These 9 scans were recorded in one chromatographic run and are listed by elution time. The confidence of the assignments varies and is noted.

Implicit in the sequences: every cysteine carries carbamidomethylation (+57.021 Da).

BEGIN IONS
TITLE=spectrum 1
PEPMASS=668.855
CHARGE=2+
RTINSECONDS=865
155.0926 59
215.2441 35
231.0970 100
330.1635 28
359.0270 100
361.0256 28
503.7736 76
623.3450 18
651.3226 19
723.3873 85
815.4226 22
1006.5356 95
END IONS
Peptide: no peptide assigned

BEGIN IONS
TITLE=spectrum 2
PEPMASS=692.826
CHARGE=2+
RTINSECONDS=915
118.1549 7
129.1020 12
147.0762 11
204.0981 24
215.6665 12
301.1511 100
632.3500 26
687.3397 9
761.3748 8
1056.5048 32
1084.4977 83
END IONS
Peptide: SGQSEDRQPVPGQ (good, 85%)
Modified residues: none
Formula: C55H89N19O23
Theoretical neutral mass: 1383.6379 Da
Matched intensity: 77%
Bonds covered: 3 of 12
Protein: Complement C3 (C3, P01024)
Assignments:
y1 +Q 147.0762
y2 +G 204.0981
y3 +P 301.1511
b10 1084.4977
a10 1056.5048

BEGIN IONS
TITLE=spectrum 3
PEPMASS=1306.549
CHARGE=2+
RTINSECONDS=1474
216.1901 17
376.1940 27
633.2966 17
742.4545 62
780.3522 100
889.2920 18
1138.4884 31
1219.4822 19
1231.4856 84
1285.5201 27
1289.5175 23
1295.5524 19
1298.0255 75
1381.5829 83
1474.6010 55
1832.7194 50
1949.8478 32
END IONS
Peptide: TYCSEPEKVDKDNEDFQESNR plus a sodium ion in place of a proton (+21.982 Da), site not determined (tentative, 40%)
Assignments:
y3 +SNR 376.1940
y5 +QE 633.2966
y6 +F 780.3522
y9 +NED 1138.4884
y11 +KD 1381.5829
y16 1949.8478
b7 889.2920
b10 +KVD 1231.4856
b12 +KD 1474.6010
b15 +NED 1832.7194
b20++ 1219.4822
precursor-NH3++ 1298.0255

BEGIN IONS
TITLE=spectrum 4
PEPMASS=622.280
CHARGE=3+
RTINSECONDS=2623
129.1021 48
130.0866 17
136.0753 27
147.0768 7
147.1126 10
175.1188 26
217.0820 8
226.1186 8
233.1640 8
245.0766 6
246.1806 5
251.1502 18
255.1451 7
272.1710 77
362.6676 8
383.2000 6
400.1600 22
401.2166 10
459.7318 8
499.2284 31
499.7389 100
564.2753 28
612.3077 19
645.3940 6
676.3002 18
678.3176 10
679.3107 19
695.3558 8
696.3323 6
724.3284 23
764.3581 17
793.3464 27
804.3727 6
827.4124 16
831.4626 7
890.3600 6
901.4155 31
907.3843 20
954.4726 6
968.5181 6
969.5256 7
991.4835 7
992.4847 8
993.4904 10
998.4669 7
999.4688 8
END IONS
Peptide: FDHVITNMNN[+0.9840]NYEPR (tentative, 55%) / FDHVITNMNNN[+0.9840]YEPR (tentative, 40%)
Localization is not certain.
Protein: Complement C1q subcomponent subunit B (C1QB, P02746)
Assignments, taking the likeliest candidate:
y1 +R 175.1188
y2 +P 272.1710
y3 +E 401.2166
y4 +Y 564.2753
y5 +N 678.3176
y6 +N[+0.9840] 793.3464
y7 +N 907.3843
b3 +FDH 400.1600
b4 +V 499.2284
b5 +I 612.3077
y2-NH3 255.1451
y3-H2O 383.2000
y7-NH3 890.3600
y12-H2O++ 724.3284
b6-H2O 695.3558
Y immonium 136.0753

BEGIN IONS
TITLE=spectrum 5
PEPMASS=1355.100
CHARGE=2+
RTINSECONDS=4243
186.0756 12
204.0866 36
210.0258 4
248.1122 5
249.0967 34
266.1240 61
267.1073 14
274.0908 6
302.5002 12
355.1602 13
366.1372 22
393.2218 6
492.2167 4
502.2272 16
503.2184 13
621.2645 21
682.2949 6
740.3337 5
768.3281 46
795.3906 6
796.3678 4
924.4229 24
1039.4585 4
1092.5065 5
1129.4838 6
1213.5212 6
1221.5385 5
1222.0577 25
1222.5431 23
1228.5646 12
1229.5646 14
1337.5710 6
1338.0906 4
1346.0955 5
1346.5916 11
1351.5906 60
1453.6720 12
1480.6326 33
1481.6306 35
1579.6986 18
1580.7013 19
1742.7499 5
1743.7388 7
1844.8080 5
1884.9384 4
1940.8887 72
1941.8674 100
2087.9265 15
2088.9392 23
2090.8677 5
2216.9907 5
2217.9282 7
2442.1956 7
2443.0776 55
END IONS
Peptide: HQ[+0.9840]PQEFPTYVEPTNDEICEAFR at M+1 (good, 85%)
Modified residues: deamidation on Q2
Formula: C119H170N30O41S
Theoretical neutral mass: 2707.1860 Da
Matched intensity: 55%
Bonds covered: 13 of 21
Assignments:
y3 +AFR 393.2218
y5 +CE 682.2949
y6 +I 795.3906
y7 +E 924.4229
y8 +D 1039.4585
y11 +PTN 1351.5906
y12 +E 1480.6326
y13 +V 1579.6986
y14 +Y 1742.7499
y16 +PT 1940.8887
y17 +F 2087.9265
y18 +E 2216.9907
y20++ +PQ 1221.5385
b2 +HQ[+0.9840] 267.1073
b4 +PQ 492.2167
b5 +E 621.2645
b6 +F 768.3281
b9 +PTY 1129.4838
b10 +V 1228.5646
b2-H2O 249.0967
a6 740.3337
precursor-NH3++ 1346.0955
Q[+0.9840]PQ internal 355.1602
PQEF internal 502.2272
b10 M+1 1229.5646
precursor-NH3++ M+1 1346.5916
y12 M+1 1481.6306
y13 M+1 1580.7013
y14 M+1 1743.7388
y17 M+1 2088.9392

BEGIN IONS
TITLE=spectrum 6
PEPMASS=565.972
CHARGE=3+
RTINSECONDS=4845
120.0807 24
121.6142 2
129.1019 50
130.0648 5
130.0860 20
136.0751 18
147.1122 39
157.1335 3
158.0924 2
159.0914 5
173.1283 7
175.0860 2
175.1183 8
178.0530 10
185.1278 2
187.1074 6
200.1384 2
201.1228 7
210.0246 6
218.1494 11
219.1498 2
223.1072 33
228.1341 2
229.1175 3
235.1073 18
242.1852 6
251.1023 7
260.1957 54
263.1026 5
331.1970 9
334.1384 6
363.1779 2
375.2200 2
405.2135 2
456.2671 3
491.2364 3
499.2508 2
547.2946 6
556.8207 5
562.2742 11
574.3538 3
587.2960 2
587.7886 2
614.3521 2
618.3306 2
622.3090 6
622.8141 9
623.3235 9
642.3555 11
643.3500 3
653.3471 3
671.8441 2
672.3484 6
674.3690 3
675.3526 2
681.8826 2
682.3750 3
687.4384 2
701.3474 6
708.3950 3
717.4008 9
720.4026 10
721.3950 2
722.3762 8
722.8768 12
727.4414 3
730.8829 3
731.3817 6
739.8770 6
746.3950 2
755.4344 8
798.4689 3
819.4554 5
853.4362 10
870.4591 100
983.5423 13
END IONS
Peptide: unknown

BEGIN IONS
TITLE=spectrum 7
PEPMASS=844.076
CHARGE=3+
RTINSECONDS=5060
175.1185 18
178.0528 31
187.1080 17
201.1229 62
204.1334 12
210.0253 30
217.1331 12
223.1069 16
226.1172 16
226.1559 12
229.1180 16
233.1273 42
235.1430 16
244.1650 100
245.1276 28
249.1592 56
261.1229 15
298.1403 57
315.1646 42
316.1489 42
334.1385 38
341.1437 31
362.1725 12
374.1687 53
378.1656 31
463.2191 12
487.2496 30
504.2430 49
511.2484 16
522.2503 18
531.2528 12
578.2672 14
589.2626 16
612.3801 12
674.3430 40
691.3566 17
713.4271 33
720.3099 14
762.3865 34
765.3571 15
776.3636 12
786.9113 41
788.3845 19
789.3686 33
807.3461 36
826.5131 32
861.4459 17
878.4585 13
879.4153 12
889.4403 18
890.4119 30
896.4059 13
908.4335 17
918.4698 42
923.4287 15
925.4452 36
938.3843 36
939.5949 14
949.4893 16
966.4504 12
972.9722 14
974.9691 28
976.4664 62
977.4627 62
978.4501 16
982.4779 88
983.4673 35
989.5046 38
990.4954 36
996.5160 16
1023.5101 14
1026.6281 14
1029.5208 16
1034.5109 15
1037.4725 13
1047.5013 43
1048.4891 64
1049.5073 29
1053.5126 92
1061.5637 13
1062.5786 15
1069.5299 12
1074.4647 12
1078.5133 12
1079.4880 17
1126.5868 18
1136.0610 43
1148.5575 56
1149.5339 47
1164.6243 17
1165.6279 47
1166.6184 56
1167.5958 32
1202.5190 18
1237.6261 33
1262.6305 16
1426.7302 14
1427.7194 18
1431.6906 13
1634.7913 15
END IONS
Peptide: N[+0.9840]SLFFSAQPFEITASTNNEGNLK (good, 85%)
Modified residues: deamidation on N1
Formula: C112H168N28O39
Theoretical neutral mass: 2529.2023 Da
Matched intensity: 17%
Bonds covered: 9 of 22
Protein: Apolipoprotein B-100 (APOB, P04114)
Assignments:
y6 674.3430
y7 +N 788.3845
y8 +T 889.4403
y9 +S 976.4664
y10 +A 1047.5013
y11 +T 1148.5575
y15 1634.7913
y19++ 1034.5109
b3 +N[+0.9840]SL 316.1489
b4 +F 463.2191
b8 896.4059
y17-H2O++ 908.4335
b3-H2O 298.1403
y9 M+1 977.4627

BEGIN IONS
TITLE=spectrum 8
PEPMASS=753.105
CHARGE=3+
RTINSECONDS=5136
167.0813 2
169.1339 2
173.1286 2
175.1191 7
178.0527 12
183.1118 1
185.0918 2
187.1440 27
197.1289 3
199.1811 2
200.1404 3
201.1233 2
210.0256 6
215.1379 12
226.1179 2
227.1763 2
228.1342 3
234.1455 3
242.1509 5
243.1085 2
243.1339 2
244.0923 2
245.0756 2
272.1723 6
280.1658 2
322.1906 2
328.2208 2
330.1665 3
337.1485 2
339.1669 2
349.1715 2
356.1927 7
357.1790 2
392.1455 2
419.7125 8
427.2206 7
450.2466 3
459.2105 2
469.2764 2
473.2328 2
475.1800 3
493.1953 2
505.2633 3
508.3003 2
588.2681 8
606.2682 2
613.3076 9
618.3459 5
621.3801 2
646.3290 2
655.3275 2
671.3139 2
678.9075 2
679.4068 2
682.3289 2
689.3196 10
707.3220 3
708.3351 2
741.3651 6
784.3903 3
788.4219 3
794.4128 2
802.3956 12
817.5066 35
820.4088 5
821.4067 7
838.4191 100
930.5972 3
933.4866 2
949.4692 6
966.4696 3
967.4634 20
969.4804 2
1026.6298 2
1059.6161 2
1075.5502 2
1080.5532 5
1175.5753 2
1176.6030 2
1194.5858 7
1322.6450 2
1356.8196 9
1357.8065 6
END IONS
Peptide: no peptide assigned

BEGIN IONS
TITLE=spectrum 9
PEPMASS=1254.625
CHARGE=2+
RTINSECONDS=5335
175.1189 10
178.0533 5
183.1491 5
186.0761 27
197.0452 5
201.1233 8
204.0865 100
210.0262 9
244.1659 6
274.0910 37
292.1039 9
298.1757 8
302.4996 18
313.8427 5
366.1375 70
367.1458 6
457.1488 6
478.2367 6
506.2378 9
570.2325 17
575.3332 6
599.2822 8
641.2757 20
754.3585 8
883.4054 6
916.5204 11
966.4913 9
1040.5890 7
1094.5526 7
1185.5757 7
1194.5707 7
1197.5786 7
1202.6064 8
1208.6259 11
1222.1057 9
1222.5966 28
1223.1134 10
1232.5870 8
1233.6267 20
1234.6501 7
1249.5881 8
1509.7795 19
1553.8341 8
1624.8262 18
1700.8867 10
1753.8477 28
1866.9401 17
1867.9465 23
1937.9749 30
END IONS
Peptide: M[+15.9949]GDHLALEDYLTTDLVETWLR at M+1 (good, 90%)
Modified residues: oxidation on M1
Formula: C111H171N27O37S
Theoretical neutral mass: 2506.2050 Da
Matched intensity: 36%
Bonds covered: 11 of 20
Protein: Protein Z-dependent protease inhibitor (SERPINA10, Q9UK55)
Assignments:
y1 +R 175.1189
y4 +TWL 575.3332
y7 +LVE 916.5204
y10 +TTD 1233.6267
y12 +YL 1509.7795
y13 +D 1624.8262
y14 +E 1753.8477
y15 +L 1866.9401
y16 +A 1937.9749
y18++ +HL 1094.5526
b4 457.1488
b5 +L 570.2325
b6 +A 641.2757
b7 +L 754.3585
b8 +E 883.4054
b5-CH4SO 506.2378
precursor-CH4SO++ 1222.1057
y15 M+1 1867.9465

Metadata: The sample is from Homo sapiens. Conditions of this sample: material: depleted plasma; treatment: adalimumab; clinical group: axial spondyloarthritis, responder. Digest: trypsin. Source instrument: Q Exactive HF.